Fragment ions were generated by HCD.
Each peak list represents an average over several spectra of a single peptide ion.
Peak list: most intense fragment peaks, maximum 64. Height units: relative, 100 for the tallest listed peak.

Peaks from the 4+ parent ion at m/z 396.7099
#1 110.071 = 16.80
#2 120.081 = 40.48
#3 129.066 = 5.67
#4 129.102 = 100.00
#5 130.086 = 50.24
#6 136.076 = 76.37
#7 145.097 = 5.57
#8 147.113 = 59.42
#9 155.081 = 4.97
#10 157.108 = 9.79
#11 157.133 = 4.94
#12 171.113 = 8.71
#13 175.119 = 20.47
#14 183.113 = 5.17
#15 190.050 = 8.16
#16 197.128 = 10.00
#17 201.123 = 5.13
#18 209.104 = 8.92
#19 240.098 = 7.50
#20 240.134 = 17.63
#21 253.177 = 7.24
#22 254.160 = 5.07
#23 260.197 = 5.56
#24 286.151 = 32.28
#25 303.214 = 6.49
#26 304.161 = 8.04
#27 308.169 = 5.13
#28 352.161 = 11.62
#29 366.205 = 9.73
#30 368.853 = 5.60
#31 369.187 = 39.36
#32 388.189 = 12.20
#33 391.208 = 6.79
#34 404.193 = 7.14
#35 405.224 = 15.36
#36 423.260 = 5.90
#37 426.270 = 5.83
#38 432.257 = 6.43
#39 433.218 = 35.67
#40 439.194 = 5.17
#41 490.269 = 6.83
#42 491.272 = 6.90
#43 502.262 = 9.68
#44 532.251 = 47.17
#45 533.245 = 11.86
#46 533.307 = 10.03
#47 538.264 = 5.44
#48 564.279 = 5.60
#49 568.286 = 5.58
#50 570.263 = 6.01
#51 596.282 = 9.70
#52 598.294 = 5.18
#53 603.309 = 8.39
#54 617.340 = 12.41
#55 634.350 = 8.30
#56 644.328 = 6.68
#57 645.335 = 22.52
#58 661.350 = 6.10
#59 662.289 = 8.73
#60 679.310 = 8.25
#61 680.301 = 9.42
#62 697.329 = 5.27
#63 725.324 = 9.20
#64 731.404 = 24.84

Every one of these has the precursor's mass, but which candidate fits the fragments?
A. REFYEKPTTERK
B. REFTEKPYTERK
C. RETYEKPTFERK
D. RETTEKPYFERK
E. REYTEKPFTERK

Which one? A, REFYEKPTTERK. Looking at matched b and y ions, we get 11 for A, 6 for B, 6 for C, 5 for D and 8 for E.

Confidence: almost certain
Fragment assignments: y1-H2O = 129.10, imm. Y = 136.08, y1 = 147.11, y1-NH3 = 130.09, imm. F = 120.08, b3 = 433.22, b2 = 286.15, y6 = 731.40, a3 = 405.22, y4 = 533.31, y6^2 = 366.21, b4 = 596.28, b5 = 725.32, y5 = 634.35, y2 = 303.21, y3 = 432.26, a4 = 568.29, a5 = 697.33